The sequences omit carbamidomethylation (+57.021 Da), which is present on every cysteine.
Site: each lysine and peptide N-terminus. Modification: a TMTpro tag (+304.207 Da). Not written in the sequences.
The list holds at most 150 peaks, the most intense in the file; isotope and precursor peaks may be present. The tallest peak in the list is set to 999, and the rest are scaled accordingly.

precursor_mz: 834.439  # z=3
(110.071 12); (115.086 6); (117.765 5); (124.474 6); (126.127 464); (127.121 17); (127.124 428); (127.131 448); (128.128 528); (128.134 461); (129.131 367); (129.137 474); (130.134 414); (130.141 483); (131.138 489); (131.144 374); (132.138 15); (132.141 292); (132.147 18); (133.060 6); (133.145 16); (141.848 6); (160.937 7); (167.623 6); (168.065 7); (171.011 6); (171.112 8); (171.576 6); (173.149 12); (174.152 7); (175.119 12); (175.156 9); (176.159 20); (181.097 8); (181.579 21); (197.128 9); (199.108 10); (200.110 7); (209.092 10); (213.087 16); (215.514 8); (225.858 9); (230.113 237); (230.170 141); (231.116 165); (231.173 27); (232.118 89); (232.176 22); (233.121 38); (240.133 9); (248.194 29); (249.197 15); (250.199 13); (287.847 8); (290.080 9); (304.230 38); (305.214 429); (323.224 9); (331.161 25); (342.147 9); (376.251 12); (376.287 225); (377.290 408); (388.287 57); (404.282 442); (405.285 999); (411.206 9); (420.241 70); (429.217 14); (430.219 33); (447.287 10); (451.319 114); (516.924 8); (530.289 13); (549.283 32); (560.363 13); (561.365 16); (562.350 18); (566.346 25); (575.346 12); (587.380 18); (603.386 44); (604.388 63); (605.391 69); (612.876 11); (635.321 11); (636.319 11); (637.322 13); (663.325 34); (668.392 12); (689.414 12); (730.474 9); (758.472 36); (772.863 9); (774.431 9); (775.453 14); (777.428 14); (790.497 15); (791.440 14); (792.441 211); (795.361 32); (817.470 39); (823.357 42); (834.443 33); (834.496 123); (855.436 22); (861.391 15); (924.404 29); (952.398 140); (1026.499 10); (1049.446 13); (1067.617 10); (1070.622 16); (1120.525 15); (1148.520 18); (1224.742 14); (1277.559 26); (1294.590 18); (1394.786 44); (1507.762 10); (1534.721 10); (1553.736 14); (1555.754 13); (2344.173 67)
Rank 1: DENCEPVEKPEDK
P(correct): 99%
Monoisotopic mass: 2500.2937 Da
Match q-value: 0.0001
Protein: Protein FAM114A2 (Fam114a2, Q8VE88)
Location: 21-33
Organism: Mus musculus
Precursor neutral mass: 2500.295 Da
Residues whose order the peaks leave open: P10-E11
Ions assigned:
451.32	y1
566.35	y2
792.44	y4
1224.74	y5
612.88	y5(2+)
775.45	y8(2+)
420.24	b1
549.28	b2
663.33	b3
823.36	b4
952.40	b5
1049.45	b6
1148.52	b7
1277.56	b8
855.44	b9(2+)
774.43	y4-H2O
668.39	y6-H2O(2+)
795.36	a4
924.40	a5
1120.53	a7
834.44	precursor(3+)
305.21	whole tag
126.13	reporter ion
127.12	reporter ion
127.12	reporter ion
127.13	reporter ion
128.13	reporter ion
128.13	reporter ion
129.13	reporter ion
129.14	reporter ion
130.13	reporter ion
130.14	reporter ion
131.14	reporter ion
131.14	reporter ion
132.14	reporter ion
132.14	reporter ion
132.15	reporter ion
133.15	reporter ion

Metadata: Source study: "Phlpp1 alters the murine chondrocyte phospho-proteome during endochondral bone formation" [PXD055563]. The origin of the sample is Mus musculus. The sample: material: chondrocytes; extract: total protein (unenriched); fraction: 12. Digestion of the proteins employed trypsin. The experiment used Orbitrap Fusion Lumos as its mass spectrometer.